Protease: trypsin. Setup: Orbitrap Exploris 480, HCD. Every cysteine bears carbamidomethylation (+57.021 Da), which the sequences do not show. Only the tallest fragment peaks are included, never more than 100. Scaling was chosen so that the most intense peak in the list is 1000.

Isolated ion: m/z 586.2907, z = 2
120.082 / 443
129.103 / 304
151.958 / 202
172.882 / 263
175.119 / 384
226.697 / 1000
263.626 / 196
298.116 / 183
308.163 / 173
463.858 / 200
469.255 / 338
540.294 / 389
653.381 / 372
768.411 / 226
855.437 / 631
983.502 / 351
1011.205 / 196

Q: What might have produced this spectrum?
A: STQSDLAFFR
Assignment confidence: very strong

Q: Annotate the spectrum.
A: 120.082: immonium F; 175.119: y1+; 469.255: y3+; 540.294: y4+; 653.381: y5+; 768.411: y6+; 855.437: y7+; 983.502: y8+